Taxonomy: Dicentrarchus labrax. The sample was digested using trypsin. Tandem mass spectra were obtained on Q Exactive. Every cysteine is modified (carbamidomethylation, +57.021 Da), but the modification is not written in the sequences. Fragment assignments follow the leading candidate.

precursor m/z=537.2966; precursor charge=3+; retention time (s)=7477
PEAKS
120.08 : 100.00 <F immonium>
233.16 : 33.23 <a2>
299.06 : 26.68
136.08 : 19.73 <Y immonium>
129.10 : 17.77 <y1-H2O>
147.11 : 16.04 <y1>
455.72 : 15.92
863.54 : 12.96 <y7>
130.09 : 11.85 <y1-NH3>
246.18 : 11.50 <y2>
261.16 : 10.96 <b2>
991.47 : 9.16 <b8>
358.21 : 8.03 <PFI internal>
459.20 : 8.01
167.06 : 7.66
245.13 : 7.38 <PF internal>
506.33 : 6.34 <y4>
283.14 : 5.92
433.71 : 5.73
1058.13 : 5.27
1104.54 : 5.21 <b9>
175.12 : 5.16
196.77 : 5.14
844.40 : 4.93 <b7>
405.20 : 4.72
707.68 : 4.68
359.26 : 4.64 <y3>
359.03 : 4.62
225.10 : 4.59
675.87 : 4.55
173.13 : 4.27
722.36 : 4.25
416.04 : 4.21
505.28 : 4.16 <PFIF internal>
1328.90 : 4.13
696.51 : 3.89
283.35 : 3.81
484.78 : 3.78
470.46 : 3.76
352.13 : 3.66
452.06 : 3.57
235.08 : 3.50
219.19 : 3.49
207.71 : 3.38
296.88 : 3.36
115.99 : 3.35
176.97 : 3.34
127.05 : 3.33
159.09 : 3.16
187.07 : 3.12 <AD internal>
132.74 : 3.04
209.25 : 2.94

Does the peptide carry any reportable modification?
No, nothing to report.

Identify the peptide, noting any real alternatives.
* LFYADHPFIFLVK - 0.99

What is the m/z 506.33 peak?
m/z 506.33, ion y4, the last 4 residues (FLVK), charge 1+.

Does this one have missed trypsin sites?
Count: 0.